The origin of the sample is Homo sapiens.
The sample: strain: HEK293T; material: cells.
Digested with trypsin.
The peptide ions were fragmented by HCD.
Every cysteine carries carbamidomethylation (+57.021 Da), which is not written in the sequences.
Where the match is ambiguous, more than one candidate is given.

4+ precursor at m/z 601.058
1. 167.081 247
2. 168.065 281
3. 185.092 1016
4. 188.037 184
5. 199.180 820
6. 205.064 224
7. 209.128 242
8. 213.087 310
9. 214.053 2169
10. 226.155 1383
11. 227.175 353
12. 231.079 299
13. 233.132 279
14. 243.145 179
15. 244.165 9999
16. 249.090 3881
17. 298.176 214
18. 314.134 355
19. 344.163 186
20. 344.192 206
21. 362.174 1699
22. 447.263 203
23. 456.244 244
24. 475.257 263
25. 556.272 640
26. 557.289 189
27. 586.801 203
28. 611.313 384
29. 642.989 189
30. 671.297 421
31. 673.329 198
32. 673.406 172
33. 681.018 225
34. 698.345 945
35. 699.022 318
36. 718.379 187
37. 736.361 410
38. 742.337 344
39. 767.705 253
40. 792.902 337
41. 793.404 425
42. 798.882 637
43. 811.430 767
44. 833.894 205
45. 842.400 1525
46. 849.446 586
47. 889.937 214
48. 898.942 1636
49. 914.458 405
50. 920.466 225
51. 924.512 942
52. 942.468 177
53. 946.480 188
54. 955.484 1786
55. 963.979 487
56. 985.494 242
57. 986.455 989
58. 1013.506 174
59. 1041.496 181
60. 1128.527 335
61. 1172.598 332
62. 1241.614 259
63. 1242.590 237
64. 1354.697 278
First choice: TM[Oxidation]IISPERLDPFADGGKTPDPK
Confidence: high, 90%
Competing matches: none
Protein match: Splicing factor 3B subunit 1 (SF3B1, O75533) | Taxon: Homo sapiens | Measured neutral mass: 2400.203 Da
Fragment ions:
244.165	y2
249.090	b2
362.174	b3
226.155	y2-H2O
185.092	b2-CH4SO
199.180	int(II-CO)
963.979	y18++
914.458	y9
611.313	int(PERLD)
314.134	int(SPE)
227.175	int(II)
1172.598	b10
213.087	int(DP)
231.079	b2-H2O
475.257	b4
456.244	y4
985.494	y10
920.466	y17++
298.176	b3-CH4SO
344.192	int(GGKT)
447.263	a4
586.801	b10++
557.289	y5
642.989	y18+++
718.379	y20+++
344.163	b3-H2O
243.145	int(GGK)
1013.506	b19-NH3++